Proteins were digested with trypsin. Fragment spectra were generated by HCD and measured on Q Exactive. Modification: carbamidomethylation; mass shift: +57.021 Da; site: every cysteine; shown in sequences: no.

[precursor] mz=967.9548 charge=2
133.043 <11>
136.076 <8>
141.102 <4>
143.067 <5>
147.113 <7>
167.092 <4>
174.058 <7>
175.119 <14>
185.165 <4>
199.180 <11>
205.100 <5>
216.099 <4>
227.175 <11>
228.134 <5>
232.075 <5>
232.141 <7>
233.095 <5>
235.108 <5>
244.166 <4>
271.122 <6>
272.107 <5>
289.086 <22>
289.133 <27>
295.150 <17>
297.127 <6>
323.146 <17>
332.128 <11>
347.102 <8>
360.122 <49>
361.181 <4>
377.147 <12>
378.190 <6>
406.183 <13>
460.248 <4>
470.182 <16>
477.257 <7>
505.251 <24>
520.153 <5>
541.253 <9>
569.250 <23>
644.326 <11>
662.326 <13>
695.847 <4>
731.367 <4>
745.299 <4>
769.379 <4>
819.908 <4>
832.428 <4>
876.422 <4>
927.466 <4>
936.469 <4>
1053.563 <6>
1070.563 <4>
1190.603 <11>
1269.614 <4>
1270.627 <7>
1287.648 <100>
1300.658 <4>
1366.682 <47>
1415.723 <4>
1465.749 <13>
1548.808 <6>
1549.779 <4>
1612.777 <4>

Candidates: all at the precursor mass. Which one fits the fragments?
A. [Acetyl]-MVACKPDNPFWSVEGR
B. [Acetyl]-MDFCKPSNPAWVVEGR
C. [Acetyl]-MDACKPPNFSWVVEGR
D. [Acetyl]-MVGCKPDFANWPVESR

[Acetyl]-MDACKPPNFSWVVEGR, labeled C.

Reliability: fairly high
Fragment ions: 175.12 y1+ | 232.14 y2+ | 361.18 y3+ | 460.25 y4+ | 832.43 y7+ | 1190.60 y10+ | 1287.65 y11+ | 644.33 y11++ | 1415.72 y12+ | 174.06 b1+ | 289.09 b2+ | 360.12 b3+ | 520.15 b4+ | 745.30 b6+ | 1270.63 y11-NH3+ | 470.18 b8-NH3++ | 332.13 a3+ | 232.08 AC internal | 235.11 FS internal | 289.13 CK internal | 347.10 DAC internal | 133.04 Imm-C(cam)